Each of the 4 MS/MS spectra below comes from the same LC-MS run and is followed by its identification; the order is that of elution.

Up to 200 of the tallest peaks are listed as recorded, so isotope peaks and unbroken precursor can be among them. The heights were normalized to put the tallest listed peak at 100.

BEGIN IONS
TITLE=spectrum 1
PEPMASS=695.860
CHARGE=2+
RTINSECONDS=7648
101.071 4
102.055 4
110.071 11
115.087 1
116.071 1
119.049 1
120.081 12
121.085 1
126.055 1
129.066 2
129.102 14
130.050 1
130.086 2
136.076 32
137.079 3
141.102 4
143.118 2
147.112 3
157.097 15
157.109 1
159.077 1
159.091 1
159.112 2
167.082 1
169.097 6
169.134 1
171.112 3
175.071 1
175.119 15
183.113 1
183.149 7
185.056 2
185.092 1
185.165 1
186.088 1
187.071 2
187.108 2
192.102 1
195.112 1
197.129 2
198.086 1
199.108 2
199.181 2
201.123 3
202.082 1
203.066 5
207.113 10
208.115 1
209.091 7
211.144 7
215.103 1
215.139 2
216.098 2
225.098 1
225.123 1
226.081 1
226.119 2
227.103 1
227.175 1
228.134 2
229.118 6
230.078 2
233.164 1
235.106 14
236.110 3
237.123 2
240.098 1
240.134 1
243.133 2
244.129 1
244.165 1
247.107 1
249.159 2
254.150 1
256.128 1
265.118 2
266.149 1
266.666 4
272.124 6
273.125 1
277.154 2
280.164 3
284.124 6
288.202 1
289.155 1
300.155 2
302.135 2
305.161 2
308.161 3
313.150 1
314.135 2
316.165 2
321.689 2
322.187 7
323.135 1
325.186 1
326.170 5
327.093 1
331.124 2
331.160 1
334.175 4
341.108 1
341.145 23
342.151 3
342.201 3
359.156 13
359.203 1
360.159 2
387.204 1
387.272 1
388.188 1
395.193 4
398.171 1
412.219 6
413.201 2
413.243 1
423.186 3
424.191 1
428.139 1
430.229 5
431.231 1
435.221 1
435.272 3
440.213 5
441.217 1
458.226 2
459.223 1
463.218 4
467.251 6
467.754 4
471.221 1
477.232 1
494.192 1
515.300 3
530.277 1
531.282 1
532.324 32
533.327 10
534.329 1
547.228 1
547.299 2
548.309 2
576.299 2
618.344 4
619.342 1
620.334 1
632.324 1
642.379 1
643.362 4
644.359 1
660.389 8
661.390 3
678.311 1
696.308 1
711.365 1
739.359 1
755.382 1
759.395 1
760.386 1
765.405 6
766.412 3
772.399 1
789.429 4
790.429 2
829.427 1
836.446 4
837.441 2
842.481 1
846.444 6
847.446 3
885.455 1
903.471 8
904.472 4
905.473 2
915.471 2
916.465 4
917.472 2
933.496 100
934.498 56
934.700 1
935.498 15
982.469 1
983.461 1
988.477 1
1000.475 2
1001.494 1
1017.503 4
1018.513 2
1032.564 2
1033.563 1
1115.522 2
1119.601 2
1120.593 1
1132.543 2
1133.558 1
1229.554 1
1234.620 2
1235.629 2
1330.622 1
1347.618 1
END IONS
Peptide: GVDSVPAFAC(+57.02)LVR
Confidence: 0.99
Also possible: none close
Molecular formula: C61H99N17O18S
Share of listed intensity explained: 50%
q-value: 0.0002
Fragment annotation: 175.119 y1 +R, 387.272 y3 +LV, 547.299 y4 +C(+57.02), 618.344 y5 +A, 765.405 y6 +F, 836.446 y7 +A, 933.496 y8 +P, 467.251 y8²⁺, 1032.564 y9 +V, 1119.601 y10 +S, 1234.620 y11 +D, 157.097 b2 +GV, 272.124 b3 +D, 359.156 b4 +S, 458.226 b5 +V, 157.109 y1-H2O, 530.277 y4-NH3, 916.465 y8-NH3, 341.145 b4-H2O, 440.213 b5-H2O, 129.102 a2, 244.129 a3, 331.160 a4, 430.229 a5, 141.102 PA-CO internal, 159.112 SV-CO internal, 169.097 PA internal, 169.134 VP-CO internal, 175.071 DS-CO internal, 185.056 DS-H2O internal, 187.108 SV internal, 197.129 VP internal, 203.066 DS internal, 215.103 VD internal, 284.124 VDS-H2O internal, 302.135 VDS internal, 316.165 PAF internal, 387.204 PAFA internal, 120.081 F immonium, 121.085 F immonium 13C, 273.125 b3 13C, 342.151 b4-H2O 13C, 360.159 b4 13C, 431.231 a5 13C, 441.217 b5-H2O 13C, 467.754 y8²⁺ 13C, 619.342 y5 13C, 766.412 y6 13C, 917.472 y8-NH3 13C, 934.498 y8 13C, 935.498 y8 13C2, 1033.563 y9 13C, 1235.629 y11 13C
Looks chimeric with: YAVELYTNDNGGEQPLFR/3 at m/z 696.00, with 235.106 b2, 322.187 y2, 334.175 b3, 435.272 y3, 463.218 b4, 532.324 y4, 576.299 b5, 789.429 y6, 846.444 y7, 903.471 y8, 1017.503 y9, 1132.543 y10, 1347.618 y12

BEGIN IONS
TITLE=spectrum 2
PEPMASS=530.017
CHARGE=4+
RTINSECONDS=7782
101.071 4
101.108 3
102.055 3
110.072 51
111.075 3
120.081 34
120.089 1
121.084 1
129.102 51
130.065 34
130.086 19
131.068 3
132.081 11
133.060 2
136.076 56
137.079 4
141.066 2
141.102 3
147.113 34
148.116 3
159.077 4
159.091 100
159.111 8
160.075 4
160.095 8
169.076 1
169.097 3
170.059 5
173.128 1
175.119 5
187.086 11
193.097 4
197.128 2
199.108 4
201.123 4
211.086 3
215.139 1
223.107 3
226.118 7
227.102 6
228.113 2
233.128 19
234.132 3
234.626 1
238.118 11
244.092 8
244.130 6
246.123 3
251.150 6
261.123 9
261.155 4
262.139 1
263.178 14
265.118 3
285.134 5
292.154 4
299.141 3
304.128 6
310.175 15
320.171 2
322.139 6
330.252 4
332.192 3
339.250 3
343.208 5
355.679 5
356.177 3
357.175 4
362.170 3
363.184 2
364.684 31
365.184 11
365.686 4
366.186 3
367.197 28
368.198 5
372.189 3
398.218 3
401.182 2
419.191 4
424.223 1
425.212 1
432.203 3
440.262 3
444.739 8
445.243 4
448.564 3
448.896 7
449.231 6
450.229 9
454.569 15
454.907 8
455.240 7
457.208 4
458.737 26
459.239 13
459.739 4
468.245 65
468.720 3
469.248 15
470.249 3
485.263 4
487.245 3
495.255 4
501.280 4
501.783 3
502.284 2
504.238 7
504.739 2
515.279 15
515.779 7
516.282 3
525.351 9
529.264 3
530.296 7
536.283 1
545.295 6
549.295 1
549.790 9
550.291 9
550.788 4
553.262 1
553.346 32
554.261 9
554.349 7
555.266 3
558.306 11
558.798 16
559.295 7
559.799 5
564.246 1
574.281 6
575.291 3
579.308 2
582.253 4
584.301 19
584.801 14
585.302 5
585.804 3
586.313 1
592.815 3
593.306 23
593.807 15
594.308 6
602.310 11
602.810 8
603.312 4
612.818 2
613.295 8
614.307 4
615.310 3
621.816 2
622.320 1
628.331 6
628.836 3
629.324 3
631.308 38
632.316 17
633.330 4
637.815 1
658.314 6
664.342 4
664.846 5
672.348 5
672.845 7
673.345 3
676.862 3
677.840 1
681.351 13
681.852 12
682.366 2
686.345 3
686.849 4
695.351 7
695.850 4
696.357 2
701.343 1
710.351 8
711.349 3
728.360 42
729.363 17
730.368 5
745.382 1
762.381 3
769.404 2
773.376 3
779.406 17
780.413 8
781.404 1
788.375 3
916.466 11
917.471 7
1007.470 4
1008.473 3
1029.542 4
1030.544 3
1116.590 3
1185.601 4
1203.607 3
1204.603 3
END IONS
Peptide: KDQLFFHLSSWPYTGYK
Confidence: 0.99
Also possible: none close
Molecular formula: C103H141N23O26
Share of listed intensity explained: 67%
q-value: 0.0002
Fragment annotation: 147.113 y1 +K, 310.175 y2 +Y, 367.197 y3 +G, 468.245 y4 +T, 234.626 y4²⁺, 631.308 y5 +Y, 728.360 y6 +P, 364.684 y6²⁺, 244.130 b2 +KD, 372.189 b3 +Q, 779.406 b6 +LFF, 916.466 b7 +H, 458.737 b7²⁺, 1029.542 b8 +L, 515.279 b8²⁺, 1116.590 b9 +S, 558.798 b9²⁺, 1203.607 b10 +S, 602.310 b10²⁺, 695.351 b11²⁺ +W, 129.102 y1-H2O, 130.086 y1-NH3, 450.229 y4-H2O, 613.295 y5-H2O, 710.351 y6-H2O, 355.679 y6-H2O²⁺, 226.118 b2-H2O, 227.102 b2-NH3, 762.381 b6-NH3, 549.790 b9-H2O²⁺, 1185.601 b10-H2O, 593.306 b10-H2O²⁺, 686.345 b11-H2O²⁺, 101.108 a1, 141.066 TG-H2O internal, 159.077 TG internal, 173.128 LS-CO internal, 201.123 LS internal, 233.128 PY-CO internal, 244.092 DQ internal, 251.150 HL internal, 261.123 PY internal, 265.118 YT internal, 285.134 FH internal, 304.128 YTG-H2O internal, 322.139 YTG internal, 357.175 DQL internal, 362.170 PYT internal, 398.218 FHL internal, 419.191 PYTG internal, 425.212 HLSS internal, 432.203 FFH internal, 536.283 QLFF internal, 582.253 PYTGY internal, 101.071 Q immonium, 110.072 H immonium, 120.081 F immonium, 136.076 Y immonium, 159.091 W immonium, 111.075 H immonium 13C, 121.084 F immonium 13C, 137.079 Y immonium 13C, 148.116 y1 13C, 160.095 W immonium 13C, 234.132 PY-CO internal 13C, 356.177 y6-H2O²⁺ 13C, 365.184 y6²⁺ 13C, 365.686 y6²⁺ 13C2, 366.186 y6²⁺ 13C3, 368.198 y3 13C, 459.239 b7²⁺ 13C, 459.739 b7²⁺ 13C2, 469.248 y4 13C, 470.249 y4 13C2, 515.779 b8²⁺ 13C, 516.282 b8²⁺ 13C2, 550.291 b9-H2O²⁺ 13C, 550.788 b9-H2O²⁺ 13C2, 559.295 b9²⁺ 13C, 559.799 b9²⁺ 13C2, 593.807 b10-H2O²⁺ 13C, 594.308 b10-H2O²⁺ 13C2, 602.810 b10²⁺ 13C, 603.312 b10²⁺ 13C2, 632.316 y5 13C, 686.849 b11-H2O²⁺ 13C, 695.850 b11²⁺ 13C, 696.357 b11²⁺ 13C2, 711.349 y6-H2O 13C, 729.363 y6 13C, 730.368 y6 13C2, 780.413 b6 13C, 917.471 b7 13C, 1030.544 b8 13C, 1204.603 b10 13C

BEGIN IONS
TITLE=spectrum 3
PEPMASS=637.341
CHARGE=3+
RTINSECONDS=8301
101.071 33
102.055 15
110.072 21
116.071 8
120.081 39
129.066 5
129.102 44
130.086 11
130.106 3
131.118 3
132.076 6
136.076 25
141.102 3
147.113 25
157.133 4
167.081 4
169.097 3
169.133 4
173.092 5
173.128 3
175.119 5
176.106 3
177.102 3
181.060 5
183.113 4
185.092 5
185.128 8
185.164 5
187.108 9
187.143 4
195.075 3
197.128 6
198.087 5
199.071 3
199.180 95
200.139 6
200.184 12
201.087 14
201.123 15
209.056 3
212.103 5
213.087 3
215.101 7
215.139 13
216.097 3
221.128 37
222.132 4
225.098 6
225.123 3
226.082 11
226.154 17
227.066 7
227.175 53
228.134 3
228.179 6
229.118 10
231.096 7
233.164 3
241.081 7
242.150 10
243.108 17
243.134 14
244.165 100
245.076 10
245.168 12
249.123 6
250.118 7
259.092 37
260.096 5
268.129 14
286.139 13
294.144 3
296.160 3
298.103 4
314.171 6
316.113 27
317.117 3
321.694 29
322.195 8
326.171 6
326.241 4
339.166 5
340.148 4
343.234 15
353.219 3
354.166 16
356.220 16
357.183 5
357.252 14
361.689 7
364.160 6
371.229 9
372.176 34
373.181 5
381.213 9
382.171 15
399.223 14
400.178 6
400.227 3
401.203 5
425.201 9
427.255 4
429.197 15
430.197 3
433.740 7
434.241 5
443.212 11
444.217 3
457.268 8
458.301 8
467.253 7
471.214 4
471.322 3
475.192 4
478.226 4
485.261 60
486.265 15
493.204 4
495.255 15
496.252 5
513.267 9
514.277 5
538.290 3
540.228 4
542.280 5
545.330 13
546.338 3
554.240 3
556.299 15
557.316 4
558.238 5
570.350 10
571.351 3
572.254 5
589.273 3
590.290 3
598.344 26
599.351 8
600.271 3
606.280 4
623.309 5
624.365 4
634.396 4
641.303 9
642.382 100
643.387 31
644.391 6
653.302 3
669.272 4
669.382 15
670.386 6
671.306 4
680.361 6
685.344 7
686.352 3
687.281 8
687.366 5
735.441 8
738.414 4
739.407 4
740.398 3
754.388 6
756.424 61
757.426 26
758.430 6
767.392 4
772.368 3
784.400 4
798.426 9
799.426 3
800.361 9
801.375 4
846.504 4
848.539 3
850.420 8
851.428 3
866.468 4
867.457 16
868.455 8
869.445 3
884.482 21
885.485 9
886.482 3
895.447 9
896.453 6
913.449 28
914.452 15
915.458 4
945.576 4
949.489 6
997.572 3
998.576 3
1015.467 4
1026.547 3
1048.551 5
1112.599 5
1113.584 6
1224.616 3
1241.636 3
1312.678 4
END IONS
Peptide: LIEEIAEDLQNPSTLPK
Confidence: 0.99
Also possible: none close
Molecular formula: C84H140N20O30
Share of listed intensity explained: 69%
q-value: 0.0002
Fragment annotation: 147.113 y1 +K, 244.165 y2 +P, 357.252 y3 +L, 458.301 y4 +T, 545.330 y5 +S, 642.382 y6 +P, 321.694 y6²⁺, 756.424 y7 +N, 884.482 y8 +Q, 997.572 y9 +L, 1112.599 y10 +D, 1241.636 y11 +E, 1312.678 y12 +A, 227.175 b2 +LI, 356.220 b3 +E, 485.261 b4 +E, 598.344 b5 +I, 669.382 b6 +A, 798.426 b7 +E, 913.449 b8 +D, 129.102 y1-H2O, 130.086 y1-NH3, 226.154 y2-H2O, 738.414 y7-H2O, 866.468 y8-H2O, 867.457 y8-NH3, 433.740 y8-H2O²⁺, 1224.616 y11-NH3, 467.253 b4-H2O, 895.447 b8-H2O, 199.180 a2, 457.268 a4, 570.350 a5, 157.133 IA-CO internal, 167.081 PS-H2O internal, 173.092 AE-CO internal, 185.092 PS internal, 185.128 IA internal, 187.143 TL-CO internal, 197.128 TL-H2O internal, 201.087 AE internal, 201.123 DL-CO internal, 212.103 NP internal, 215.139 TL internal, 225.123 IE-H2O internal, 227.066 ED-H2O internal, 229.118 DL internal, 231.096 EE-CO internal, 241.081 EE-H2O internal, 242.150 LQ internal, 243.108 QN internal, 243.134 IE internal, 245.076 ED internal, 259.092 EE internal, 268.129 PST-H2O internal, 286.139 PST internal, 296.160 EIA-H2O internal, 298.103 AED-H2O internal, 314.171 EIA internal, 316.113 AED internal, 354.166 IEE-H2O internal, 372.176 IEE internal, 399.223 PSTL internal, 429.197 IAED internal, 443.212 EEIA internal, 101.071 Q immonium, 102.055 E immonium, 130.106 y1-H2O 13C, 200.184 a2 13C, 228.179 b2 13C, 245.168 y2 13C, 260.096 EE internal 13C, 317.117 AED internal 13C, 322.195 y6²⁺ 13C, 373.181 IEE internal 13C, 400.227 PSTL internal 13C, 430.197 IAED internal 13C, 434.241 y8-H2O²⁺ 13C, 444.217 EEIA internal 13C, 486.265 b4 13C, 546.338 y5 13C, 571.351 a5 13C, 599.351 b5 13C, 643.387 y6 13C, 644.391 y6 13C2, 670.386 b6 13C, 757.426 y7 13C, 758.430 y7 13C2, 799.426 b7 13C, 868.455 y8-NH3 13C, 885.485 y8 13C, 886.482 y8 13C2, 896.453 b8-H2O 13C, 914.452 b8 13C, 915.458 b8 13C2, 998.576 y9 13C

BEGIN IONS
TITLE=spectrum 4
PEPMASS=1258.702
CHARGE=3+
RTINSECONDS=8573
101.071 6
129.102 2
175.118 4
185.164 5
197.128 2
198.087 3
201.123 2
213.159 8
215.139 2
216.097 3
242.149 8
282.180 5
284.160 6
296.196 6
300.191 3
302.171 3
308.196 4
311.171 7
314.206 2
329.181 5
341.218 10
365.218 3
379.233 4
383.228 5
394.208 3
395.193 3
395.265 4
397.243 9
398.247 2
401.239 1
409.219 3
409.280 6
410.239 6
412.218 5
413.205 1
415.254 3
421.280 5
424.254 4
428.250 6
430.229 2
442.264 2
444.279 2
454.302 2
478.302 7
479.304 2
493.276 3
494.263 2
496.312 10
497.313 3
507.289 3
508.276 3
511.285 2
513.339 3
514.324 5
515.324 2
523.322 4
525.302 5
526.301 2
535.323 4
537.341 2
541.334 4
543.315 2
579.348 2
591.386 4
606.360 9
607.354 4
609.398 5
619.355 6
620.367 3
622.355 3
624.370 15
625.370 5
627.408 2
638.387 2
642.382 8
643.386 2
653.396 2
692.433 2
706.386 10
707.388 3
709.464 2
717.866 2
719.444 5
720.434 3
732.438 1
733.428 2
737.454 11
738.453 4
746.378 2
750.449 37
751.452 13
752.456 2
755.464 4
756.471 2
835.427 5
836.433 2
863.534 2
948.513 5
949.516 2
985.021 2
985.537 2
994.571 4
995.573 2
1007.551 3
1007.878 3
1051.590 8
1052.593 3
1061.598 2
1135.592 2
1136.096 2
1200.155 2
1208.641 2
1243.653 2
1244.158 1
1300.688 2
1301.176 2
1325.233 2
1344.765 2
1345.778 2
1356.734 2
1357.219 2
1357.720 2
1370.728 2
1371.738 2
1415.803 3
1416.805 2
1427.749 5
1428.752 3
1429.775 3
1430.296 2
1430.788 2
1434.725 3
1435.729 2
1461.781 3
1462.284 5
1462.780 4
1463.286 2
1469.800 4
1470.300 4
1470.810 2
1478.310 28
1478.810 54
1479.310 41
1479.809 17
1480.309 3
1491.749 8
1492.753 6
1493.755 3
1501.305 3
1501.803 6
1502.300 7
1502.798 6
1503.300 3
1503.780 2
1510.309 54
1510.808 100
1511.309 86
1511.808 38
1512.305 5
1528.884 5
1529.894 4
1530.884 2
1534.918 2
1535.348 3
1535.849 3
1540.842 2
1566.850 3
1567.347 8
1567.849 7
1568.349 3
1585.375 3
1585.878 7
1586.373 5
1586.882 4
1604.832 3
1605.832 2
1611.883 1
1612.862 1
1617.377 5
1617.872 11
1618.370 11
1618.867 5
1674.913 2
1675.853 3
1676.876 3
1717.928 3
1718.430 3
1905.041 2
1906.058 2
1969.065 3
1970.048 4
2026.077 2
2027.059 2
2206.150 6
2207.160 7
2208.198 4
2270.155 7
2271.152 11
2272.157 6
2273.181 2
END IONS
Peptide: VLQSLTLPPILNSKPFGPPVAIGPEM(+15.99)IIESPISFR
Confidence: 0.99
Also possible: none close
Molecular formula: C176H285N41O48S
Share of listed intensity explained: 69%
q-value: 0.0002
Fragment annotation: 175.118 y1 +R, 409.219 y3 +SF, 619.355 y5 +PI, 706.386 y6 +S, 835.427 y7 +E, 948.513 y8 +I, 1061.598 y9 +I, 1208.641 y10 +M(+15.99), 1434.725 y12 +PE, 717.866 y12²⁺, 1491.749 y13 +G, 746.378 y13²⁺, 1604.832 y14 +I, 985.021 y18²⁺, 2026.077 y19 +G, 1135.592 y21²⁺ +PF, 1356.734 y25²⁺, 1461.781 y27²⁺ +PI, 1510.309 y28²⁺ +P, 1566.850 y29²⁺ +L, 1617.377 y30²⁺ +T, 213.159 b2 +VL, 341.218 b3 +Q, 428.250 b4 +S, 541.334 b5 +L, 642.382 b6 +T, 755.464 b7 +L, 1370.728 y12-CH4SO, 1427.749 y13-CH4SO, 1540.842 y14-CH4SO, 1905.041 y18-CH4SO, 1478.310 y28-CH4SO²⁺, 1501.305 y28-H2O²⁺, 1501.803 y28-NH3²⁺, 1585.375 y30-CH4SO²⁺, 410.239 b4-H2O, 523.322 b5-H2O, 624.370 b6-H2O, 737.454 b7-H2O, 1674.913 b32-NH3²⁺, 185.164 a2, 513.339 a5, 197.128 PV internal, 198.087 QS-H2O internal, 201.123 SL internal, 215.139 LT internal, 216.097 QS internal, 242.149 LQ internal, 284.160 SLT-H2O internal, 302.171 SLT internal, 308.196 LPP internal, 311.171 LQS-H2O internal, 329.181 LQS internal, 365.218 PPVA internal, 415.254 SLTL internal, 421.280 LPPI internal, 430.229 QSLT internal, 442.264 LQSL internal, 478.302 PPVAI internal, 525.302 PILNS internal, 535.323 PPILN internal, 622.355 PPILNS internal, 653.396 PILNSK internal, 101.071 Q immonium, 479.304 PPVAI internal 13C, 526.301 PILNS internal 13C, 625.370 b6-H2O 13C, 643.386 b6 13C, 707.388 y6 13C, 738.453 b7-H2O 13C, 756.471 b7 13C, 836.433 y7 13C, 949.516 y8 13C, 1136.096 y21²⁺ 13C, 1371.738 y12-CH4SO 13C, 1428.752 y13-CH4SO 13C, 1435.729 y12 13C, 1462.284 y27²⁺ 13C, 1462.780 y27²⁺ 13C2, 1463.286 y27²⁺ 13C3, 1478.810 y28-CH4SO²⁺ 13C, 1479.310 y28-CH4SO²⁺ 13C2, 1479.809 y28-CH4SO²⁺ 13C3, 1492.753 y13 13C, 1493.755 y13 13C2, 1502.300 y28-NH3²⁺ 13C, 1502.798 y28-NH3²⁺ 13C2, 1503.300 y28-NH3²⁺ 13C3, 1510.808 y28²⁺ 13C, 1511.309 y28²⁺ 13C2, 1511.808 y28²⁺ 13C3, 1567.347 y29²⁺ 13C, 1567.849 y29²⁺ 13C2, 1568.349 y29²⁺ 13C3, 1585.878 y30-CH4SO²⁺ 13C, 1586.373 y30-CH4SO²⁺ 13C2, 1586.882 y30-CH4SO²⁺ 13C3, 1605.832 y14 13C, 1617.872 y30²⁺ 13C, 1618.370 y30²⁺ 13C2, 1618.867 y30²⁺ 13C3, 1906.058 y18-CH4SO 13C

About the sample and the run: The sample analysed here came from Aedes aegypti aegypti. Eggshells enriched by Dounce homogenization and filtration, extracted in 6 M guanidine HCl, ethanol precipitated, run 1 cm into SDS-PAGE gel, in-gel trypsin/LysC digestion, Q Exactive Plus nanoESI LC-MS/MS. Sample details: material: eggshell from mature ovarian follicles; extract: 6 M guanidine hydrochloride extraction, gel band; time: 4 days after blood meal. Proteins were cut into peptides with trypsin. The instrument was Q Exactive Plus.